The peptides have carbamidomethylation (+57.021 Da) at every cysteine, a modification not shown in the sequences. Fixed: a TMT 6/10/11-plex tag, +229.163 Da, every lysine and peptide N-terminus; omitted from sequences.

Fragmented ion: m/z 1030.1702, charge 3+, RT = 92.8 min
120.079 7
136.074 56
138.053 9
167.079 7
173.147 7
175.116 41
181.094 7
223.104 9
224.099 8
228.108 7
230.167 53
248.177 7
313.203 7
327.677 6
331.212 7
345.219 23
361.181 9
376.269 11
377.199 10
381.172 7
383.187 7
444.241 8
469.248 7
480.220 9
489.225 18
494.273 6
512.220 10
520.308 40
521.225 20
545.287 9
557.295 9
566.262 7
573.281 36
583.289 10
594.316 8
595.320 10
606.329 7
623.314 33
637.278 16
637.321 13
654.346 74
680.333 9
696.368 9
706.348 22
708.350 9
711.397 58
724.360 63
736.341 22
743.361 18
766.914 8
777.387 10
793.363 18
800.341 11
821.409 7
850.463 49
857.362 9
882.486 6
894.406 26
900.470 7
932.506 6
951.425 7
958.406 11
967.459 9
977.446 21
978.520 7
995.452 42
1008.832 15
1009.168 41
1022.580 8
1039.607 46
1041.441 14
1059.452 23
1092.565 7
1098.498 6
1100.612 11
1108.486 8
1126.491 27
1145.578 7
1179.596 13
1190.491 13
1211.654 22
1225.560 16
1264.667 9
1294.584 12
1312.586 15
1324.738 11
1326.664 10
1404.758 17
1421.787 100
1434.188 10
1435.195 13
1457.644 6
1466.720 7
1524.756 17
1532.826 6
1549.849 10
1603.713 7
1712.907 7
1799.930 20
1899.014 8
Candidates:
#1 M[Oxidation]MEYGTTMVSYQPLGDKVNFFR 95%
Mods: oxidation on M1; Elemental formula: C133[13C]8H216N30[15N]2O39S3; Theoretical neutral mass: 3087.5274 Da; Precursor error: -12.5 ppm; Share of listed intensity explained: 57%; Protein match: Glutamate decarboxylase 2 (Gad2, P48320); Location: 537-558; Taxon: Mus musculus; Observed mass: 3087.489 Da
Explained peaks: {"immonium F": 120.079, "immonium Y": 136.074, "y1": 175.116, "tag ion": 230.167, "int. VNF": 361.181, "b1": 377.199, "int. PLGD": 383.187, "b2-64": 444.241, "y3": 469.248, "y6^2+": 520.308, "y4-17": 566.262, "b3-64": 573.281, "y4": 583.289, "y8^2+": 606.329, "b3": 637.278, "y10^2+": 711.397, "b4-64": 736.341, "y11-17^2+": 766.914, "b5-64": 793.363, "b4": 800.341, "b5": 857.362, "b6-64": 894.406, "y13^2+": 900.470, "b6": 958.406, "b7-64": 995.452, "parent-64^3+": 1008.832, "parent-64^3+ 13C": 1009.168, "y6-17": 1022.580, "y6": 1039.607, "b7-18": 1041.441, "b7": 1059.452, "b8-64": 1126.491, "b8": 1190.491, "y8": 1211.654, "b9-64": 1225.560, "b10-64": 1312.586, "y9": 1324.738, "y10-17": 1404.758, "y10": 1421.787, "y11-17": 1532.826, "y11": 1549.849, "b12-64": 1603.713, "y12": 1712.907, "y13": 1799.930, "y14": 1899.014}

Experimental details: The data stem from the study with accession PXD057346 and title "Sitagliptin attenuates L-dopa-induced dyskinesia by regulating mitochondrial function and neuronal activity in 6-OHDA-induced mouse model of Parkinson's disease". The material is from Mus musculus. Sample details: run type: fraction series; material: striatum; mixed conditions: vehicle + L-dopa and sitagliptin + L-dopa; fraction: fraction 01. Protease used: trypsin. Setup: Orbitrap Exploris 240, HCD.